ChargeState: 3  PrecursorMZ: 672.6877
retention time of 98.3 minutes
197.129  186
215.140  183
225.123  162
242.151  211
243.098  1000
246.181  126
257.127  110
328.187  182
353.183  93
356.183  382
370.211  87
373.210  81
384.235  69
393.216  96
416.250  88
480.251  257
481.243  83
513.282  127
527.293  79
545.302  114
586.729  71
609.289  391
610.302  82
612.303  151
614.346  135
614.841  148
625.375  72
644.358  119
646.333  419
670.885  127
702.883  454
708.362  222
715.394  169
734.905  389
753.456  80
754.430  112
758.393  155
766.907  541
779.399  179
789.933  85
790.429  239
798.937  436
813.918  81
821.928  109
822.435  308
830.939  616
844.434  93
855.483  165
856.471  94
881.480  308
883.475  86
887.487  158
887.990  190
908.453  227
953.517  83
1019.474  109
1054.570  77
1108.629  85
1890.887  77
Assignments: y2 +VK (246.181), y3 +M[Oxidation] (393.216), y4 +S (480.251), y5 +E (609.289), y6 +V (708.362), y7 +A (779.399), y8 +E (908.453), y11²⁺ +RVQ (646.333), y12²⁺ +L (702.883), y13²⁺ +Q (766.907), y14²⁺ +Q (830.939), y15²⁺ +L (887.487), b2 +[Acetyl]-AE (243.098), b3 +L (356.183), b5 +QQ (612.303), b7 +LR (881.480), b9 +VQ (1108.629), y4-CH4SO (416.250), y9-NH3 (1019.474), y12-CH4SO²⁺ (670.885), y13-NH3²⁺ (758.393), y14-CH4SO²⁺ (798.937), y14-H2O²⁺ (821.928), y14-NH3²⁺ (822.435), y15-CH4SO²⁺ (855.483), a3 (328.187), internal LQ (242.151), internal QQ (257.127), internal LQQ (370.211), internal RVQ (384.235), internal RVQE (513.282), y15²⁺+i (887.990)
Call: [Acetyl]-AELQQLRVQEAVESM[Oxidation]VK
Certainty: high, 99%
PTMs: acetylation on the N-terminus and oxidation on M15 | Formula: C85H146N24O30S | Calculated mass: 2015.0357 Da | Mass error: +2.7 ppm | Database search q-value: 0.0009 | Protein: Protein FAM136A (FAM136A, Q96C01) | Protein's organism: Homo sapiens | Order not shown by the fragments: A1-E2, V8-Q9, V16-K17

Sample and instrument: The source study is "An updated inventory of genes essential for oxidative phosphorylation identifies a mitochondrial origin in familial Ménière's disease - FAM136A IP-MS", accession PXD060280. The origin of the sample is Homo sapiens. The protease here was trypsin. Measured on Orbitrap Exploris 480 (HCD).